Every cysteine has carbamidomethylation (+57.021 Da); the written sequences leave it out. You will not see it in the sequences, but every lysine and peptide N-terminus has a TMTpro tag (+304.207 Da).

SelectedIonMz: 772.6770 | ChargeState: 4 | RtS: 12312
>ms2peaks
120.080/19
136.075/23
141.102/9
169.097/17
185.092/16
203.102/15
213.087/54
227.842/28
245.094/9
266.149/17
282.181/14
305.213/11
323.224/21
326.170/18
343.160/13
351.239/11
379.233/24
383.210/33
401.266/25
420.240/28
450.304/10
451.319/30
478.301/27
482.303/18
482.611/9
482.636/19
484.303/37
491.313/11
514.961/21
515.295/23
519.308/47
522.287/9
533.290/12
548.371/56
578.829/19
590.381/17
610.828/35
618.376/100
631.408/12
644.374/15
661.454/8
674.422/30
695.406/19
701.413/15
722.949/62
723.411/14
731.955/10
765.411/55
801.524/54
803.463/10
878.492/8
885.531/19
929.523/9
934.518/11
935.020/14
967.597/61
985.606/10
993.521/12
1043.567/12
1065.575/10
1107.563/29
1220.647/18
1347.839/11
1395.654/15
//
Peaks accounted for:
- int PA-CO, 141.102
- int PA, 169.097
- int PD-CO, 185.092
- int PD, 213.087
- int PPA, 266.149
- int PAL, 282.181
- tag ion, 305.213
- int LPD, 326.170
- int LDN, 343.160
- int LPPA, 379.233
- y4++, 401.266
- b1, 420.240
- int PPALV, 478.301
- y10+++, 482.611
- y6-H3PO4++, 484.303
- a2, 491.313
- y11+++, 514.961
- y11+++ isotope, 515.295
- b2, 519.308
- y6++, 533.290
- a3, 590.381
- b3, 618.376
- y10-H3PO4++, 674.422
- b4-CH4SO, 701.413
- y11-H3PO4++, 722.949
- y10++, 723.411
- b4, 765.411
- y4, 801.524
- b5, 878.492
- y14-H3PO4++, 885.531
- b6-CH4SO, 929.523
- y14++, 934.518
- y14++ isotope, 935.020
- y6-H3PO4, 967.597
- b6, 993.521
- b7-CH4SO, 1043.567
- y6, 1065.575
- b7, 1107.563
- b8, 1220.647
- y10-H3PO4, 1347.839
Top candidate: DVVM(+15.99)LDNLPDLPPALVPS(+79.97)PPKR 99%
Elemental formula: C124[13C]14H230N29[15N]4O41PS
Bond coverage: 12 of 21
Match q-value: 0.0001
Protein match: RNA polymerase II-associated protein 1 (RPAP1, Q9BWH6)
Position in protein: 55-76
Organism: Homo sapiens
Measured neutral mass: 3086.679 Da
Order not shown by the fragments: P9-L11, P13-V16, P17-S18, P19-R22

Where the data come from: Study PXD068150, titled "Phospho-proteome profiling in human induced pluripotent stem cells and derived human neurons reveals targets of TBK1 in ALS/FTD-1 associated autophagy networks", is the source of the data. Organism of origin: Homo sapiens. The proteins underwent trypsin digestion. Fragmentation: HCD.